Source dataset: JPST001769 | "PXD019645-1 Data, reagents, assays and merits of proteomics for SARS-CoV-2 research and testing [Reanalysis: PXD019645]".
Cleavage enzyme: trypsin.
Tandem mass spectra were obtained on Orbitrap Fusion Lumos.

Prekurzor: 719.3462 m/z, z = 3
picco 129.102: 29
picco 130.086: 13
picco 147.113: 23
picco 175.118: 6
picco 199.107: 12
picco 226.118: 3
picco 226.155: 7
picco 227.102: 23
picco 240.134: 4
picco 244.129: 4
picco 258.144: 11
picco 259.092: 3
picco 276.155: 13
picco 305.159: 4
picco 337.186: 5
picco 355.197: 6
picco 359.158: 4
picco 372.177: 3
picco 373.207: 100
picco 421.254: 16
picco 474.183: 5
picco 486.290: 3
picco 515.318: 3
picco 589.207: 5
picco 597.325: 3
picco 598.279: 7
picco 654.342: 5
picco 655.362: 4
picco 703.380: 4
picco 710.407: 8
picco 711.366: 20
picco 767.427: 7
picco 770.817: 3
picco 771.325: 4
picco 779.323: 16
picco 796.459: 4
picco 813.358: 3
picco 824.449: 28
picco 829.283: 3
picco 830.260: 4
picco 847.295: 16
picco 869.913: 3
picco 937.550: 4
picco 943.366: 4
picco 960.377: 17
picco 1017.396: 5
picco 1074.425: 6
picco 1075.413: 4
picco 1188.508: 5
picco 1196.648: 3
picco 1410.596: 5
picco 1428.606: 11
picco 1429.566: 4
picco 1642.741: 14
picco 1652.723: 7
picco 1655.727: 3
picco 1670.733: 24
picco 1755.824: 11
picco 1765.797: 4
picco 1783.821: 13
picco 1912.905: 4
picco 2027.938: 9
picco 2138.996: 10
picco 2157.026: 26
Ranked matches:
1. KDDDDEEIGGPKEELIPEK: 99%
Elemental formula: C91H146N22O38
Explained intensity: 74%
Bonds covered: 15 of 18
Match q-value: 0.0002
Residues whose order the peaks leave open: P11-E13
Fragment ions: y1 at 147.113; y2 at 276.155; y3 at 373.207; y4 at 486.290; y11 at 1196.648; y12 2+ at 655.362; y17 at 1912.905; y18 at 2027.938; b2 at 244.129; b3 at 359.158; b4 at 474.183; b5 at 589.207; b7 at 847.295; b8 at 960.377; b9 at 1017.396; b10 at 1074.425; b13 at 1428.606; b14 2+ at 779.323; b15 at 1670.733; b16 at 1783.821; y1-H2O at 129.102; y1-NH3 at 130.086; y2-H2O at 258.144; y3-H2O at 355.197; y6-H2O at 710.407; y13-NH3 2+ at 711.366; b2-H2O at 226.118; b2-NH3 at 227.102; b7-H2O at 829.283; b7-NH3 at 830.260; b8-NH3 at 943.366; b13-H2O at 1410.596; b14-NH3 2+ at 770.817; b15-H2O at 1652.723; b16-H2O at 1765.797; a15 at 1642.741; a16 at 1755.824; int PK at 226.155; int EE at 259.092; int EEI at 372.177; int PKEEL at 597.325; b14-NH3 2+ iso1 at 771.325